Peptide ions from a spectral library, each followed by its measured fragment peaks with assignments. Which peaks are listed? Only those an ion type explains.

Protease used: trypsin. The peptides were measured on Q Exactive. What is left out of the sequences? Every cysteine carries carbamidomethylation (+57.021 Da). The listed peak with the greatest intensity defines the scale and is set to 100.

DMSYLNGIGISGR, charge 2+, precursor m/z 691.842
	158.091 ; intensité 11 = y1-NH3
	171.111 ; intensité 10 = int GI
	173.127 ; intensité 24 = int IS-CO
	175.118 ; intensité 43 = y1
	183.112 ; intensité 11 = int IS-H2O
	201.122 ; intensité 32 = int IS
	219.079 ; intensité 66 = a2
	223.107 ; intensité 30 = int SY-CO
	228.132 ; intensité 8 = int LN
	247.073 ; intensité 44 = b2
	251.101 ; intensité 14 = int SY
	316.093 ; intensité 54 = b3-H2O
	319.169 ; intensité 30 = y3
	334.105 ; intensité 29 = b3
	479.157 ; intensité 23 = b4-H2O
	489.275 ; intensité 81 = y5
	602.358 ; intensité 9 = y6
	659.380 ; intensité 46 = y7
	756.393 ; intensité 12 = y8-NH3
	773.422 ; intensité 100 = y8
	1136.592 ; intensité 34 = y11
Assignment confidence: 0.99

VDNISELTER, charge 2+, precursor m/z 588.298
	173.128 ; intensité 5 = int IS-CO
	175.118 ; intensité 27 = y1
	183.112 ; intensité 8 = int IS-H2O
	187.107 ; intensité 12 = a2
	187.143 ; intensité 5 = int LT-CO
	189.086 ; intensité 6 = int SE-CO
	197.127 ; intensité 5 = int LT-H2O
	199.070 ; intensité 7 = int SE-H2O
	200.138 ; intensité 35 = int NI-CO
	201.122 ; intensité 9 = int IS
	202.082 ; intensité 3 = int DN-CO
	215.102 ; intensité 23 = b2
	215.137 ; intensité 10 = int LT
	217.080 ; intensité 11 = int SE
	228.134 ; intensité 10 = int NI
	230.076 ; intensité 13 = int DN
	304.160 ; intensité 25 = y2
	329.144 ; intensité 41 = b3
	359.169 ; intensité 5 = y6-NH3²⁺
	388.180 ; intensité 5 = y3-NH3
	405.206 ; intensité 10 = y3
	518.289 ; intensité 15 = y4
	647.335 ; intensité 14 = y5
	734.364 ; intensité 100 = y6
	847.455 ; intensité 13 = y7
	961.493 ; intensité 20 = y8
	1059.489 ; intensité 8 = y9-NH3
	1076.520 ; intensité 18 = y9
Assignment confidence: 0.99

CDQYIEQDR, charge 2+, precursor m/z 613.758
	175.118 ; intensité 70 = y1
	248.069 ; intensité 13 = a2
	276.063 ; intensité 66 = b2
	290.145 ; intensité 13 = y2
	387.095 ; intensité 13 = b3-NH3
	404.123 ; intensité 64 = b3
	418.204 ; intensité 17 = y3
	547.246 ; intensité 76 = y4
	660.329 ; intensité 100 = y5
	823.394 ; intensité 91 = y6
	951.443 ; intensité 52 = y7
Assignment confidence: 0.99